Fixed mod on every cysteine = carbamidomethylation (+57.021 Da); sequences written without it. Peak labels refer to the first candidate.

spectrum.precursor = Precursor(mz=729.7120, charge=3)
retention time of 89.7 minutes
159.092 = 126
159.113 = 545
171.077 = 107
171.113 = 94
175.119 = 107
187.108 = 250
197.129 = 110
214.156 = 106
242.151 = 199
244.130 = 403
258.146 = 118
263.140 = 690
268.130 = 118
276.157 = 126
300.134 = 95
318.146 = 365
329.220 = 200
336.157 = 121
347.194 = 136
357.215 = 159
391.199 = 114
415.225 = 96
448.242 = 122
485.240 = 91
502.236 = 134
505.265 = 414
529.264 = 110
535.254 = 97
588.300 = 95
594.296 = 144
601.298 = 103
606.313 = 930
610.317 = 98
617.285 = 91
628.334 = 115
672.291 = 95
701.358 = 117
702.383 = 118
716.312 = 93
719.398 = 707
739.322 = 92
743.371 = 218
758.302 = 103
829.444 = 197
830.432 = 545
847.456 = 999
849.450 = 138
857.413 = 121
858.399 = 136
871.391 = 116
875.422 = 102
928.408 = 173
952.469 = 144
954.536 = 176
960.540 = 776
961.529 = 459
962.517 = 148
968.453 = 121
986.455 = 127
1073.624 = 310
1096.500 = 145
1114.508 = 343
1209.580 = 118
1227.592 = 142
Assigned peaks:
- y_2, 276.157
- y_3, 347.194
- y_4, 448.242
- y_5, 505.265
- y_6, 606.313
- y_7, 719.398
- y_8, 847.456
- y_9, 960.540
- y_10, 1073.624
- b_2, 187.108
- b_3, 244.130
- b_4, 357.215
- b_6, 529.264
- b_7, 628.334
- b_10, 986.455
- b_11, 1114.508
- b_12, 1227.592
- y_2-H2O, 258.146
- y_6-H2O, 588.300
- y_8-H2O, 829.444
- y_8-NH3, 830.432
- y_8-H2O^2+, 415.225
- b_7-H2O, 610.317
- b_11-H2O, 1096.500
- b_12-H2O, 1209.580
- a_2, 159.113
- a_4, 329.220
- int. GI, 171.113
- int. QL-CO, 214.156
- int. QL, 242.151
- int. DQQL, 485.240
Best candidate: SVGIGDVDDQQLIQITGTAEK (confidence 0.99)
PTMs: none | Chemical formula: C92H155N25O36 | Theoretical neutral mass: 2186.1067 Da | Precursor error: +3.4 ppm | Explained intensity: 63% | Protein: Collagen alpha-6(VI) chain (COL6A6, A6NMZ7) | Observed mass: 2186.114 Da | Order not shown by the fragments: S1-V2, G5-D6, D8-Q10, E20-K21

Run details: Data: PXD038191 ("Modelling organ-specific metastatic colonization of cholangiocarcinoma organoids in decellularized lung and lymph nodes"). The sample under study is from Homo sapiens. Sample details: material: decellularized lung tissue. Proteolytic enzyme: trypsin. Instrument: Orbitrap Fusion Lumos (fragmentation by HCD).